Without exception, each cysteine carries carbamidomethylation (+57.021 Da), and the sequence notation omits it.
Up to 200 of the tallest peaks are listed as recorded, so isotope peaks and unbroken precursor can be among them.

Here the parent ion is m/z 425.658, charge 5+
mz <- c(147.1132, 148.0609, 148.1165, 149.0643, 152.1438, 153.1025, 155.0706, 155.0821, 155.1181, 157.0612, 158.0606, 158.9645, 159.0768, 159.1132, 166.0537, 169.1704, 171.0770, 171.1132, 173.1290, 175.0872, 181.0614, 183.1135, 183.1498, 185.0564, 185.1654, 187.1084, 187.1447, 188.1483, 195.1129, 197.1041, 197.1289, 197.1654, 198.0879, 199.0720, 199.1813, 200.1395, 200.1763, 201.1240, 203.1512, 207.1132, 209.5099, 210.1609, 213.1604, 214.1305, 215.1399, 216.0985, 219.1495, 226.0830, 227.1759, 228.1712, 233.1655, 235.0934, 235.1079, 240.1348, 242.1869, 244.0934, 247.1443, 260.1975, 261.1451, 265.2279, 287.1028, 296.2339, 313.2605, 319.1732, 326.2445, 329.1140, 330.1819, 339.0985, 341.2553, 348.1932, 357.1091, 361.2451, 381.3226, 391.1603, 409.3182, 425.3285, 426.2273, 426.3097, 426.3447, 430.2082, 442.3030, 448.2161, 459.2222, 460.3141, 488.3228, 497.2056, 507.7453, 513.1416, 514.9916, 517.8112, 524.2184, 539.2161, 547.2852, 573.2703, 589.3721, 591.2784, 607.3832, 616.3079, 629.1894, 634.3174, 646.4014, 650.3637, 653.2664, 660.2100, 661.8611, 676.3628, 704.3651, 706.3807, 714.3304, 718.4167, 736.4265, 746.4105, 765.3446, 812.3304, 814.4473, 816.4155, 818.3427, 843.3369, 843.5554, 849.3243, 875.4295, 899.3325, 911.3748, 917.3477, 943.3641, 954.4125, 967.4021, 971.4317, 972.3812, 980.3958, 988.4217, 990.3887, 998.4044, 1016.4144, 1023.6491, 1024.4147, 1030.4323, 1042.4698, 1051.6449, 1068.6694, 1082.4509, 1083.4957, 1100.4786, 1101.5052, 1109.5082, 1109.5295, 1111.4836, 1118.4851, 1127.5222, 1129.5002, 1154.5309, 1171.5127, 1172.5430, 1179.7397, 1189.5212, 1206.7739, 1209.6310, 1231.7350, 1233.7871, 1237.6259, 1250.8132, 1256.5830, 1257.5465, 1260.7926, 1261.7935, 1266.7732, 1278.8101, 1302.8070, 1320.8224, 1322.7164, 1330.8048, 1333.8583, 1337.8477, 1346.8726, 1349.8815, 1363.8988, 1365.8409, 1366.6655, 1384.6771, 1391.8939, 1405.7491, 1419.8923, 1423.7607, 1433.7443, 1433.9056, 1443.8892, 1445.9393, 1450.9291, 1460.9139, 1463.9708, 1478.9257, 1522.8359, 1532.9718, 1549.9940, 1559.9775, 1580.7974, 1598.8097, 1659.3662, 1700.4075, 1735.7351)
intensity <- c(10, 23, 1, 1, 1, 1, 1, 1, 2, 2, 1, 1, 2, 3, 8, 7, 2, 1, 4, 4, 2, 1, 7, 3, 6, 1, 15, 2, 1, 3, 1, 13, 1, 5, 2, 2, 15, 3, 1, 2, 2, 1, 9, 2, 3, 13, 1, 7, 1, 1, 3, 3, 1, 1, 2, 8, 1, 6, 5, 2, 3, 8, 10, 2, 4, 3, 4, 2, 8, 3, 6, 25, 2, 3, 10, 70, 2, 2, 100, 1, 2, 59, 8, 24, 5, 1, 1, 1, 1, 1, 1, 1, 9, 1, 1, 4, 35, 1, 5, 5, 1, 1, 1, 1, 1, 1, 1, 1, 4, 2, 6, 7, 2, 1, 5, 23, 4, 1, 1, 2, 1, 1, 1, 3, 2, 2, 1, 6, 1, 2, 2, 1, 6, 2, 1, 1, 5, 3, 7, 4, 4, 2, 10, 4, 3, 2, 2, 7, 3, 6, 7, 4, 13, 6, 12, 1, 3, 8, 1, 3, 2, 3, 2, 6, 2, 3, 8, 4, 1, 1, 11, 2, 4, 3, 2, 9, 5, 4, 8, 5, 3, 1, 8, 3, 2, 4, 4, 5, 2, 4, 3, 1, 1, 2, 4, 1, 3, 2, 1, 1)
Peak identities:
148.0609,y1
149.0643,y1 13C
216.0985,y4-NH3 2+
235.0934,y2
330.1819,internal-FTV-H2O
341.2553,internal-KVL
348.1932,internal-FTV
430.2082,y4-H2O
448.2161,y4
517.8112,b8-NH3 2+
547.2852,y5
616.3079,y6-H2O
634.3174,y6
1023.6491,a8
1051.6449,b8
1179.7397,b9
1250.8132,a10
1260.7926,b10-H2O
1261.7935,b10-H2O 13C
1278.8101,b10
1363.8988,a11
1391.8939,b11
1559.9775,b13-H2O
Proposed peptide: KKKRFTVYKVLVSVGRSE, probability 99%
Elemental formula: C97H166N28O25
Monoisotopic mass: 2123.2579 Da
Protein's organism: Homo sapiens
Precursor neutral mass: 2123.254 Da
Order not fixed by the main ion series: K1-Y8, G15-R16

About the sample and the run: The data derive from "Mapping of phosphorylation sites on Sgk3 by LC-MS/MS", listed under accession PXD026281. This one is from Homo sapiens. Conditions of this sample: strain: HEK 293T cells (expression host); material: purified recombinant Sgk3 protein; extract: GluC digest. Peptides were produced with Glu-C as the protease. Instrument | Q Exactive. These are deconvoluted peaks, so an ion of higher charge, the precursor included, can appear at its 1+ m/z.